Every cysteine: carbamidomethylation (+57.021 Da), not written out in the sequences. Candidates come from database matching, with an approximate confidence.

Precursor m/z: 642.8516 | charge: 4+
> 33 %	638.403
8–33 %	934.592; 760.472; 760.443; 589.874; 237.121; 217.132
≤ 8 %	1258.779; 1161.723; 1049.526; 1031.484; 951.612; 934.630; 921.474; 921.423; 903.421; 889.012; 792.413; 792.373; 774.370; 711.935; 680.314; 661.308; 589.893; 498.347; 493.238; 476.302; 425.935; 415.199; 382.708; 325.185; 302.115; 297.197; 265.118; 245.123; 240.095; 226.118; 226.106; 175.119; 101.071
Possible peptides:
1. TYLDWLEQPFPGAVPSLRPLLR, 99%
Modifications: none
Explained intensity: 75%
Protein's organism: Homo sapiens
Annotated peaks:
175.119	y1+
498.347	y4+
951.612	y8+
476.302	y8++
589.874	y11++
638.403	y12++
425.935	y12+++
711.935	y13++
760.472	y14++
889.012	y16++
265.118	b2+
493.238	b4+
921.423	b7+
934.592	y8-NH3+
1161.723	y11-NH3+
1258.779	y12-NH3+
661.308	b5-H2O+
774.370	b6-H2O+
903.421	b7-H2O+
1031.484	b8-H2O+
237.121	a2+
226.118	QP internal
302.115	DW internal
415.199	LDW internal
101.071	imm. Q

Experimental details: The sample analysed here came from Homo sapiens. Proteolysis: trypsin. Acquired on TripleTOF 5600.